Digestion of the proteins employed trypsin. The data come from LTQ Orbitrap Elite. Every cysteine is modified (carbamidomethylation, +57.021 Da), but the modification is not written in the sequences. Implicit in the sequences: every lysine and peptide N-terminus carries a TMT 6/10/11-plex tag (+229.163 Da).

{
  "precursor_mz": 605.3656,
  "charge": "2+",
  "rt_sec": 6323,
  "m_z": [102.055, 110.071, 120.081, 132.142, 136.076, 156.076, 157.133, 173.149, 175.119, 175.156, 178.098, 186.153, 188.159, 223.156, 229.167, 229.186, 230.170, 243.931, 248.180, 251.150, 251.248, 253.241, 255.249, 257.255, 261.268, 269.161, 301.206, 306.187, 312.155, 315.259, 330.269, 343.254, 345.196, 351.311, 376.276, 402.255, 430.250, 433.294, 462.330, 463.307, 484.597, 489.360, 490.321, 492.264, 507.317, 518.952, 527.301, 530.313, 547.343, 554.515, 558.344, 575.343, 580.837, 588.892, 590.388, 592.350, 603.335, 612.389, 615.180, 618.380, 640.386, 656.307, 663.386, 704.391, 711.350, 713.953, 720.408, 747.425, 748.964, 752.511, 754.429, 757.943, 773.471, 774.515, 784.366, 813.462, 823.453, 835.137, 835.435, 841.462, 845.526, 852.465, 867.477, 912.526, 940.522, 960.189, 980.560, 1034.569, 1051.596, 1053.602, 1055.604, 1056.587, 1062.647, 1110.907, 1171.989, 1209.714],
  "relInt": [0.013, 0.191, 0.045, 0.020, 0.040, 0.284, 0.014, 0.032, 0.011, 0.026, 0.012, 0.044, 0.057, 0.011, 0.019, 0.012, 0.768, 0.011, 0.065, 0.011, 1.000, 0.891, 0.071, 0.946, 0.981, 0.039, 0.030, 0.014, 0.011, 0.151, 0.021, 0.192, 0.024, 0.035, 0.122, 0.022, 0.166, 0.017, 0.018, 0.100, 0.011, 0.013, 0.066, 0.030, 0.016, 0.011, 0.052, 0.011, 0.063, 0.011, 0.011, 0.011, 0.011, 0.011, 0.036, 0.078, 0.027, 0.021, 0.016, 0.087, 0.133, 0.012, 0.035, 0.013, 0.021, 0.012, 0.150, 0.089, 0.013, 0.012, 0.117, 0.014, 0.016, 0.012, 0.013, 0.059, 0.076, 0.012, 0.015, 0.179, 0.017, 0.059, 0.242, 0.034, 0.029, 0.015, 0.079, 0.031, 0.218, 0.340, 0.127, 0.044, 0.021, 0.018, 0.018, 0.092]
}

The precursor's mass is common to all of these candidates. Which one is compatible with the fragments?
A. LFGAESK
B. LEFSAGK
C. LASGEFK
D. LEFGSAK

The answer is A. Match counts for b and y ions: 11 for A, 4 for B, 4 for C and 3 for D.

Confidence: 99%
Identified fragments: imm(E) at 102.055 | imm(F) at 120.081 | cleaved tag at 230.170 | a1 at 315.259 | b1 at 343.254 | y1 at 376.276 | a2 at 462.330 | y2 at 463.307 | b2 at 490.321 | b3 at 547.343 | a4 at 590.388 | y3 at 592.350 | b4 at 618.380 | y4 at 663.386 | y5 at 720.408 | b5 at 747.425 | y6 at 867.477